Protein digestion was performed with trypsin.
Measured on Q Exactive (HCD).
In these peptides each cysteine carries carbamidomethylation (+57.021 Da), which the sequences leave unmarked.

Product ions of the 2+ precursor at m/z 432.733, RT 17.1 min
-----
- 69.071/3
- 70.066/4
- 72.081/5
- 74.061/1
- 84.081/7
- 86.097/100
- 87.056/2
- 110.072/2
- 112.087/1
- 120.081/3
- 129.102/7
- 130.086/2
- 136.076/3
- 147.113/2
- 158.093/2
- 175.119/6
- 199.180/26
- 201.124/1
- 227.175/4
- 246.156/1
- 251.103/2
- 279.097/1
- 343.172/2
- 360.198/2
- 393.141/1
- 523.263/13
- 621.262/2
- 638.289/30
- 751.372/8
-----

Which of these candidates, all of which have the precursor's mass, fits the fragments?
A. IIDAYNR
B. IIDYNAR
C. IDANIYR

Pick B, IIDYNAR. Matches (b and y ions) = 5 for A, 7 for B and 2 for C.

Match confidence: 99%
Explained peaks: 86.097: imm. L/I; 87.056: imm. N; 112.087: imm. R-NH3; 136.076: imm. Y; 158.093: y1-NH3+; 175.119: y1+; 199.180: a2+; 227.175: b2+; 246.156: y2+; 251.103: int DY-CO; 279.097: int DY; 343.172: y3-NH3+; 360.198: y3+; 393.141: int DYN; 523.263: y4+; 621.262: y5-NH3+; 638.289: y5+; 751.372: y6+